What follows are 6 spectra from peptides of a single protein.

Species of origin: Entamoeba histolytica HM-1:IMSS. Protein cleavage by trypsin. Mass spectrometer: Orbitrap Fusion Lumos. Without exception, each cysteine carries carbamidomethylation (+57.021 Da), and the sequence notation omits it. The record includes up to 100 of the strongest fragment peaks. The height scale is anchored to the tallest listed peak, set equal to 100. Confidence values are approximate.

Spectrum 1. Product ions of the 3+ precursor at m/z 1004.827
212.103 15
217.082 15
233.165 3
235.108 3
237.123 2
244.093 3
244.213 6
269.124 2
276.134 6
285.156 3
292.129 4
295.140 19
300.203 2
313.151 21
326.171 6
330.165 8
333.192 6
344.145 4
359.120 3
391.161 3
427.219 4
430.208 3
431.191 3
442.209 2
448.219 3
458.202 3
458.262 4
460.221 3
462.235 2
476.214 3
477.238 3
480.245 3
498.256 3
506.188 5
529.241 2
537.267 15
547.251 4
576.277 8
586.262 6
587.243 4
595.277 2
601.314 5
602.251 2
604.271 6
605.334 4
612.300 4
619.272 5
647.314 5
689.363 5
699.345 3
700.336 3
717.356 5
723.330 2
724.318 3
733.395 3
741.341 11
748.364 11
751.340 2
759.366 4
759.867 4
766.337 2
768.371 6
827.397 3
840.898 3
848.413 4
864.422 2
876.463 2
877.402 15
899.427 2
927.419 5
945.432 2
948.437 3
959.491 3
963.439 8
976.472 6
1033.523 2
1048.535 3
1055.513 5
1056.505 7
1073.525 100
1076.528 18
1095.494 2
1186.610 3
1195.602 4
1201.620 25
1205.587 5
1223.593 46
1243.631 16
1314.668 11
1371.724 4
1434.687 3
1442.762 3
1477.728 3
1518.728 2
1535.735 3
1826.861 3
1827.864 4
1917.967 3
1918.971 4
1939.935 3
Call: KSEIFQDDIFPNTYAGIPVETANEWK
Chance of being right: 99%
What each peak is:
212.103 → internal PN
217.082 → internal SE
235.108 → internal YA
244.093 → internal QD
276.134 → internal FQ
292.129 → internal YAG
295.140 → internal PNT-H2O
313.151 → internal PNT
326.171 → internal PVE
330.165 → internal SEI
333.192 → y2
344.145 → internal DDI
359.120 → internal QDD
391.161 → internal FQD
427.219 → internal PVET
458.262 → b4
460.221 → internal FPNT
462.235 → y3
476.214 → internal PNTY
477.238 → internal SEIF
498.256 → internal PVETA
506.188 → internal FQDD
537.267 → y9++
547.251 → internal PNTYA
576.277 → y4
604.271 → internal PNTYAG
605.334 → b5
612.300 → b10++
647.314 → y5
748.364 → y6
759.366 → b13-H2O++
759.867 → b13-H2O++ isotope
768.371 → b13++
840.898 → b14-H2O++
848.413 → b7
877.402 → y7
945.432 → b8-H2O
963.439 → b8
976.472 → y8
1048.535 → a9
1055.513 → y9-H2O
1056.505 → y9-NH3
1073.525 → y9
1076.528 → b9
1186.610 → y10
1195.602 → a10
1205.587 → b10-H2O
1223.593 → b10
1243.631 → y11
1314.668 → y12
1434.687 → b12
1477.728 → y13
1535.735 → b13
1826.861 → b16
1827.864 → b16 isotope
1939.935 → b17

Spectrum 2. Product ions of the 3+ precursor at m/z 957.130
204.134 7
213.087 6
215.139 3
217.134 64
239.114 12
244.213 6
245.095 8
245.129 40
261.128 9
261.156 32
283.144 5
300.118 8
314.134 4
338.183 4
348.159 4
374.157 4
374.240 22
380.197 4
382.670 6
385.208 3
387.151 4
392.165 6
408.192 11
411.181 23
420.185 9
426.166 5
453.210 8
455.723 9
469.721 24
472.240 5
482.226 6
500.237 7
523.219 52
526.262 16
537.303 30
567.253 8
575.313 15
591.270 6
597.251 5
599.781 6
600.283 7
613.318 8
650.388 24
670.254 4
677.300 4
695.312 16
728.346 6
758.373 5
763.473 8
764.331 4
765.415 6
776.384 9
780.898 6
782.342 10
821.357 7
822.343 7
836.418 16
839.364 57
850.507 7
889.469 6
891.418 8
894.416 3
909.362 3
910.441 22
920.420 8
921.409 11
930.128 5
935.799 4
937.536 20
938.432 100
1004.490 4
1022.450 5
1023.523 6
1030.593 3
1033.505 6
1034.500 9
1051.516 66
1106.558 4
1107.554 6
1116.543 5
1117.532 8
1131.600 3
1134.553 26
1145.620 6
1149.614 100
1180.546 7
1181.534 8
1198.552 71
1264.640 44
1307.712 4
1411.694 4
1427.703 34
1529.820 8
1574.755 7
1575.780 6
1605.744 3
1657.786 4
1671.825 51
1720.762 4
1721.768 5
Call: HTVDNQSGVLM[+15.9949]PFYDPDSSILYLGGK
Chance of being right: 99%
What each peak is:
204.134 → y2
213.087 → internal DP
217.134 → internal PF-CO
239.114 → b2
245.095 → internal M[+15.9949]P
245.129 → internal PF
261.128 → internal LM[+15.9949]
261.156 → y3
300.118 → internal PDS
338.183 → b3
348.159 → b6++
374.240 → y4
382.670 → b7-H2O++
387.151 → internal PDSS
392.165 → internal M[+15.9949]PF
408.192 → internal PFY
411.181 → b8-H2O++
420.185 → b8++
426.166 → internal FYD
453.210 → b4
469.721 → b9++
500.237 → internal PDSSI
523.219 → internal PFYD
526.262 → b10++
537.303 → y5
567.253 → b5
575.313 → y11++
591.270 → b11-NH3++
599.781 → b11++
600.283 → b11++ isotope
613.318 → internal PDSSIL
650.388 → y6
677.300 → b6-H2O
695.312 → b6
763.473 → y7
764.331 → b7-H2O
782.342 → b7
821.357 → b8-H2O
822.343 → b8-NH3
836.418 → y15++
839.364 → b8
850.507 → y8
910.441 → a9
920.420 → b9-H2O
921.409 → b9-NH3
935.799 → precursor-CH4SO+++
937.536 → y9
938.432 → b9
1023.523 → a10
1033.505 → b10-H2O
1034.500 → b10-NH3
1051.516 → b10
1131.600 → y11-H2O
1134.553 → b11-CH4SO
1149.614 → y11
1180.546 → b11-H2O
1181.534 → b11-NH3
1198.552 → b11
1264.640 → y12
1427.703 → y13
1605.744 → b14
1671.825 → y15
1720.762 → b15
1721.768 → b15 isotope

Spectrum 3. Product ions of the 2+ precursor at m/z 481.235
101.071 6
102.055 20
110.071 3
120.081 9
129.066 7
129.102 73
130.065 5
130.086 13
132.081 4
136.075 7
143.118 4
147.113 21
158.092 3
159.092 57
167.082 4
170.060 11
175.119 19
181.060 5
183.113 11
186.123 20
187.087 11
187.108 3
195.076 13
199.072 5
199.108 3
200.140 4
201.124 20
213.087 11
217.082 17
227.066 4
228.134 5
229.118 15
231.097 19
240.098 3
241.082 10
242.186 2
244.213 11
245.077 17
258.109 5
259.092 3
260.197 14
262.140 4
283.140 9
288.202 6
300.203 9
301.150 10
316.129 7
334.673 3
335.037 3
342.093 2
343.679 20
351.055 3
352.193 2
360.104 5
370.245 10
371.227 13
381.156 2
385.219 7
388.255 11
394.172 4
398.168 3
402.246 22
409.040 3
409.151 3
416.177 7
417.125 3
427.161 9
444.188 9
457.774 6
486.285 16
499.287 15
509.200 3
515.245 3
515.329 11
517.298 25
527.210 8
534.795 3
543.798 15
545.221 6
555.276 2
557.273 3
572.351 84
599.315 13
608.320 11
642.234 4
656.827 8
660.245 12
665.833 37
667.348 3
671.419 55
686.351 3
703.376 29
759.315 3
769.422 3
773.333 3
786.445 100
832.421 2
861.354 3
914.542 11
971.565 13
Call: EEWEQLK
Chance of being right: 99%
What each peak is:
101.071 → imm(Q)
102.055 → a1
129.102 → y1-H2O
130.086 → y1-NH3
147.113 → y1
159.092 → imm(W)
231.097 → a2
241.082 → b2-H2O
242.186 → y2-H2O
259.092 → b2
260.197 → y2
343.679 → y5-NH3++
352.193 → y5++
370.245 → y3-H2O
371.227 → y3-NH3
388.255 → y3
427.161 → b3-H2O
444.188 → internal WEQ
499.287 → y4-H2O
517.298 → y4
557.273 → internal WEQL
686.351 → y5-NH3
703.376 → y5
832.421 → y6
Probably mixed in: IDEDGKDVGINIR (3+, m/z 481.92): y1 175.119, b2 229.118, y2 288.202, y3 402.246, y4 515.329, y5 572.351, y6 671.419, b7 773.333, y7 786.445, y8 914.542, y9 971.565

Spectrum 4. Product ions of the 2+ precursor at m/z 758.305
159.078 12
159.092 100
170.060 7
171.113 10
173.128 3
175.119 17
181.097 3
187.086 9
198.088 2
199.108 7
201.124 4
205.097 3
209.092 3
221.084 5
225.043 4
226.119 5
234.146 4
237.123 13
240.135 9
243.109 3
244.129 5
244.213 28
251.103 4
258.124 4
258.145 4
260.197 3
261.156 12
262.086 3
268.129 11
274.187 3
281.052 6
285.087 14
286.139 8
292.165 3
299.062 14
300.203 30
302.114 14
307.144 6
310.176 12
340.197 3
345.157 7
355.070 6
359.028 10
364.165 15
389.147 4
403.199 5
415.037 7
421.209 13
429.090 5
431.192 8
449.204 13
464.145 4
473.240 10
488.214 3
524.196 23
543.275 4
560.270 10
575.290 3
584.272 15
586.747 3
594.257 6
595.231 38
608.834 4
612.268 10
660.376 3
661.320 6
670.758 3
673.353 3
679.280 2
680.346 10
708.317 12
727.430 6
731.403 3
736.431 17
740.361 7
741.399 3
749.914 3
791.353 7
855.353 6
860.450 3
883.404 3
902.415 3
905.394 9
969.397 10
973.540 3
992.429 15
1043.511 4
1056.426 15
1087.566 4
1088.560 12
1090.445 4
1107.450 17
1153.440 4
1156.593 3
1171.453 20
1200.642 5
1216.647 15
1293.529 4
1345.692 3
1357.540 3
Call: SAWDSNM[+15.9949]IACGCK
Chance of being right: 99%
What each peak is:
159.078 → b2
159.092 → imm(W)
307.144 → y2
345.157 → b3
364.165 → y3
389.147 → internal WDS
464.145 → internal DSNM[+15.9949]
524.196 → y4
595.231 → y5
670.758 → y11-NH3++
708.317 → y6
791.353 → y7-CH4SO
855.353 → y7
905.394 → y8-CH4SO
969.397 → y8
992.429 → y9-CH4SO
1056.426 → y9
1107.450 → y10-CH4SO
1153.440 → y10-H2O
1171.453 → y10
1293.529 → y11-CH4SO
1357.540 → y11

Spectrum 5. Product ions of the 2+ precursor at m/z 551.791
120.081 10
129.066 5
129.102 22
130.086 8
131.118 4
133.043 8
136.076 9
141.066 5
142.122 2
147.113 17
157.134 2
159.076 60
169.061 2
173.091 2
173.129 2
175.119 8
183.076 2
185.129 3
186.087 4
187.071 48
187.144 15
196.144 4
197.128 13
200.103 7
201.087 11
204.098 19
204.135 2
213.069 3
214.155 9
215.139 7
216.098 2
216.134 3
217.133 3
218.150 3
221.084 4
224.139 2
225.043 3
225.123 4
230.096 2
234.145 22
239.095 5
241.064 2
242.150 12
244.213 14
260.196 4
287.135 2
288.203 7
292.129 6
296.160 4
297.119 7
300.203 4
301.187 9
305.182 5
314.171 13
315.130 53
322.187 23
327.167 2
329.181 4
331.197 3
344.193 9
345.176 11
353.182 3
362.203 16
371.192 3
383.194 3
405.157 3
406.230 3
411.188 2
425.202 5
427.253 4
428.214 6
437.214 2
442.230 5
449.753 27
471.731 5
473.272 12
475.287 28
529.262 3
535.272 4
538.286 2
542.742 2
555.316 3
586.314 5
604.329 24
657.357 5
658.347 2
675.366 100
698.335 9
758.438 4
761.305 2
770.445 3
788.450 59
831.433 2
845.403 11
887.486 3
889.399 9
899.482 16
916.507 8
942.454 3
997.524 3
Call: DAQIAELQSK
Chance of being right: 99%
What each peak is:
129.102 → y1-H2O
130.086 → y1-NH3
147.113 → y1
157.134 → internal IA-CO
159.076 → a2
169.061 → b2-H2O
173.091 → internal AE-CO
183.076 → internal AE-H2O
185.129 → internal IA
187.071 → b2
200.103 → internal AQ
201.087 → internal AE
214.155 → internal QI-CO
216.098 → internal QS
216.134 → y2-H2O
234.145 → y2
242.150 → internal QI
287.135 → a3
296.160 → internal IAE-H2O
297.119 → b3-H2O
314.171 → internal IAE
315.130 → b3
329.181 → y6-H2O++
344.193 → y3-H2O
345.176 → y3-NH3
353.182 → internal ELQ-H2O
362.203 → y3
371.192 → internal ELQ
411.188 → b4-NH3
427.253 → internal IAEL
428.214 → b4
442.230 → internal QIAE
449.753 → y8-H2O++
475.287 → y4
586.314 → y5-H2O
604.329 → y5
657.357 → y6-H2O
658.347 → y6-NH3
675.366 → y6
770.445 → y7-H2O
788.450 → y7
899.482 → y8-NH3
916.507 → y8

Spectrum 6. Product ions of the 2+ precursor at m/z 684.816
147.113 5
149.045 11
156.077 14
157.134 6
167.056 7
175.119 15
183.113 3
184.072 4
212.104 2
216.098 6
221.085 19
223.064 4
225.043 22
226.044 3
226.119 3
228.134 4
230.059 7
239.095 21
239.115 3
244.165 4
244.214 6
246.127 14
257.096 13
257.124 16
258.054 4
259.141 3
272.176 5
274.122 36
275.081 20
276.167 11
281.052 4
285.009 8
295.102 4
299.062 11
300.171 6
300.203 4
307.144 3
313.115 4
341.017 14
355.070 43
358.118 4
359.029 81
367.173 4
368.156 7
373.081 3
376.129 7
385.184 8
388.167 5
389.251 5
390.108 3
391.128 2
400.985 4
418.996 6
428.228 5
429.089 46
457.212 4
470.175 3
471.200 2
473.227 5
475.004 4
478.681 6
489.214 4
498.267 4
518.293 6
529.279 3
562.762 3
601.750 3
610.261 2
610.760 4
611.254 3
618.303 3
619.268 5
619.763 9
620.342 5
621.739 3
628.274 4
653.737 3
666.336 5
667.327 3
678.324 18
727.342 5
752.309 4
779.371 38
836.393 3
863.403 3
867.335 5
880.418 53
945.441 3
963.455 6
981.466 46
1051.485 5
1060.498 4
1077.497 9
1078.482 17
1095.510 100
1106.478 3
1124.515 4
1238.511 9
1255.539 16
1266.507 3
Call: ICNTTTCEITR
Chance of being right: 99%
What each peak is:
175.119 → y1
216.098 → internal NT
246.127 → a2
259.141 → y2-NH3
274.122 → b2
275.081 → internal CN
276.167 → y2
358.118 → internal CNT-H2O
376.129 → internal CNT
388.167 → b3
389.251 → y3
391.128 → internal TCE
471.200 → b4-H2O
489.214 → b4
518.293 → y4
619.268 → y10-H2O++
619.763 → y10-NH3++
628.274 → y10++
678.324 → y5
779.371 → y6
880.418 → y7
963.455 → y8-H2O
981.466 → y8
1077.497 → y9-H2O
1078.482 → y9-NH3
1095.510 → y9
1238.511 → y10-NH3
1255.539 → y10

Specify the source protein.
Coronin (EHI_083590, C4M943).

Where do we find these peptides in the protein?
SAWDSNMIACGCK (33-45), HTVDNQSGVLMPFYDPDSSILYLGGK (259-284), ICNTTTCEITR (299-309), KSEIFQDDIFPNTYAGIPVETANEWK (328-353), EEWEQLK (398-404), DAQIAELQSK (418-427).

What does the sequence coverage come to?
21% coverage, from 93 of 433 residues.